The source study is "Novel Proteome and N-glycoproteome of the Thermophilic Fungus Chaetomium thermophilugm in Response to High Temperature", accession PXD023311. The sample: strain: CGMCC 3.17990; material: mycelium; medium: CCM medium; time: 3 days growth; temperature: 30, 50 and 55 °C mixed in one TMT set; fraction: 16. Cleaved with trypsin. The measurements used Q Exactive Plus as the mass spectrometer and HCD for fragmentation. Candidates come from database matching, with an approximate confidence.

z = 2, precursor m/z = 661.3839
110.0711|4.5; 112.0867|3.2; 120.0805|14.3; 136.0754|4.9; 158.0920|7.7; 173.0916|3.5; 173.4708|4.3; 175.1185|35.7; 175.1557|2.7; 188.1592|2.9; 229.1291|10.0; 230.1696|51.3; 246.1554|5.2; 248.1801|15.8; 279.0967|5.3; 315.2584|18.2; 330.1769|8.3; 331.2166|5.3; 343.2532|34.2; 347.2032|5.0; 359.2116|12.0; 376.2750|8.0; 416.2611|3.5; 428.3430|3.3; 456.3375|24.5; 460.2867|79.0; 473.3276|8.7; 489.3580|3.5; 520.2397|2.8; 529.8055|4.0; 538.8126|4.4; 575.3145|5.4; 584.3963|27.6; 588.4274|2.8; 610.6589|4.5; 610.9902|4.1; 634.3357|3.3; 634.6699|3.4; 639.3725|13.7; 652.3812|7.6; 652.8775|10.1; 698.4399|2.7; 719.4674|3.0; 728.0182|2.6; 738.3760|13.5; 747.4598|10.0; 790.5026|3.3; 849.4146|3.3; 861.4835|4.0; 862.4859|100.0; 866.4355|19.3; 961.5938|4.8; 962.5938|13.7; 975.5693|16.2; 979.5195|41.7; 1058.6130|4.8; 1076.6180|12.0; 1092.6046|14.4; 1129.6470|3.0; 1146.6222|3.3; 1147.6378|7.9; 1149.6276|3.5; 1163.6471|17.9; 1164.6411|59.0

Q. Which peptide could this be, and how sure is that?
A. (tmt)-LLQYDITAR
Confidence: near certain

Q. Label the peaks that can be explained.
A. 175.1185 -> y1, 246.1554 -> y2, 347.2032 -> y3, 460.2867 -> y4, 575.3145 -> y5, 738.3760 -> y6, 866.4355 -> y7, 979.5195 -> y8, 343.2532 -> b1, 456.3375 -> b2, 584.3963 -> b3, 747.4598 -> b4, 862.4859 -> b5, 975.5693 -> b6, 1076.6180 -> b7, 158.0920 -> y1-NH3, 229.1291 -> y2-NH3, 330.1769 -> y3-NH3, 849.4146 -> y7-NH3, 1058.6130 -> b7-H2O, 1129.6470 -> b8-H2O, 315.2584 -> a1, 428.3430 -> a2, 719.4674 -> a4, 652.3812 -> parent-H2O 2+, 652.8775 -> parent-NH3 2+, 173.0916 -> internal-TA, 279.0967 -> internal-YD, 520.2397 -> internal-LQYD, 112.0867 -> immonium R-NH3, 136.0754 -> immonium Y, 230.1696 -> cleaved tag

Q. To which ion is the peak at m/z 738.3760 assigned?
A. At m/z 738.3760: y6, corresponding to the last 6 residues (YDITAR), charge 1+.